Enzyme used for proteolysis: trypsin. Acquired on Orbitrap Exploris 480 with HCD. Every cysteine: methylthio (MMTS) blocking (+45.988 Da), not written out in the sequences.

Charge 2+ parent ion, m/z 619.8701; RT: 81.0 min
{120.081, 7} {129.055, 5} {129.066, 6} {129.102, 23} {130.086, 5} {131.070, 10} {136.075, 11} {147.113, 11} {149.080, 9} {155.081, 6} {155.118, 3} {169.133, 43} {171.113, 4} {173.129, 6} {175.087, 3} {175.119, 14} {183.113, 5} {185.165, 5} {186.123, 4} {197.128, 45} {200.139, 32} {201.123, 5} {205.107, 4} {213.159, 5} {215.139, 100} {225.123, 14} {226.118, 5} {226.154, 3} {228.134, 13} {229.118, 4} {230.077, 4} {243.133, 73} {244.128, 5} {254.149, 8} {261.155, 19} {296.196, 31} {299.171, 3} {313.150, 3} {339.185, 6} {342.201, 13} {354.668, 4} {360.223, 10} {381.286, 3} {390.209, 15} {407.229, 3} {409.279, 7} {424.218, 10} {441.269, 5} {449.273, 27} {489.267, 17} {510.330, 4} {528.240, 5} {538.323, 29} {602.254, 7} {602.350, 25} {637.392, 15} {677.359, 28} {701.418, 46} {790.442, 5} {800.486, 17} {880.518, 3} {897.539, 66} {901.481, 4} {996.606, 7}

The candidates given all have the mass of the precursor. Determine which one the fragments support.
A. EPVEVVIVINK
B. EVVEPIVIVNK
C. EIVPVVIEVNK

C
Matched ions (b and y): 2 for A, 4 for B and 14 for C.

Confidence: 0.99
Interpreted peaks: 129.10 y1-H2O; 130.09 y1-NH3; 147.11 y1; 169.13 int VP-CO; 185.17 int IV-CO; 197.13 int VP; 201.12 int EV-CO; 213.16 int IV; 215.14 a2; 225.12 b2-H2O; 229.12 int EV; 243.13 b2; 244.13 y2-NH3; 261.16 y2; 296.20 int VPV; 342.20 b3; 360.22 y3; 409.28 int IVPV; 441.27 int VVIE; 449.27 y8 2+; 489.27 y4; 510.33 a5; 538.32 b5; 602.35 y5; 637.39 b6; 701.42 y6; 800.49 y7; 880.52 y8-NH3; 897.54 y8; 996.61 y9